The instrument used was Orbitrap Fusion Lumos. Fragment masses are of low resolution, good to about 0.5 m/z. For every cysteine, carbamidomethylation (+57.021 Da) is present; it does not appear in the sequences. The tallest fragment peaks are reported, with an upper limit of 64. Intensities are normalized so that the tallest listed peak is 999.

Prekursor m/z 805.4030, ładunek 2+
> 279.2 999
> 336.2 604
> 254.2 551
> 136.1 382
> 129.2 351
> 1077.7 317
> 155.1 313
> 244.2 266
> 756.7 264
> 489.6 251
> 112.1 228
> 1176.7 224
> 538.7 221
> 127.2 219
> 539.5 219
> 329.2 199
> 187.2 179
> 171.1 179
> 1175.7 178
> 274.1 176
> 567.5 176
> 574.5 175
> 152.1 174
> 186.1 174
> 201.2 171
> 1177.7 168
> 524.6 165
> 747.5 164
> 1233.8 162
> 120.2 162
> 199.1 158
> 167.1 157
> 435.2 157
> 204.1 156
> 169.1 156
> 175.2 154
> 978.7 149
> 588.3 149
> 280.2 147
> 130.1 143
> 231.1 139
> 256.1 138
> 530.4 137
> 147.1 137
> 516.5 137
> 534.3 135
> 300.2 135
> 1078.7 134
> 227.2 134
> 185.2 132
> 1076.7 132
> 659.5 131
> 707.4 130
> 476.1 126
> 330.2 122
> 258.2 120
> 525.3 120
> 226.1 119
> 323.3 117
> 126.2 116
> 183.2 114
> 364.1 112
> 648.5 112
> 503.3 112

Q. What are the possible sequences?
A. RPS(+79.97)KEVEAVVVGPY
Confidence: very high, 99%
Other contenders: none found

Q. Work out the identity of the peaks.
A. {"a1": 129.2, "imm. Y": 136.1, "a2": 226.1, "b2": 254.2, "y2": 279.2, "b3-H3PO4": 323.3, "y3": 336.2, "y4": 435.2, "y5": 534.3, "precursor-H3PO4^2": 756.7, "b9": 1076.7, "b10-H3PO4": 1077.7, "b10-H3PO4+i": 1078.7, "b10": 1175.7, "b11-H3PO4": 1176.7, "b11-H3PO4+i": 1177.7, "b12-H3PO4": 1233.8}

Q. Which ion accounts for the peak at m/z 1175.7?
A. The annotation at m/z 1175.7 is b10, which stands for the first 10 residues (RPSKEVEAVV), charge 1+.

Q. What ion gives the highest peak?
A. At m/z 279.2: y2, corresponding to the last 2 residues (PY), charge 1+.

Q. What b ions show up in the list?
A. b2, b9 and b10.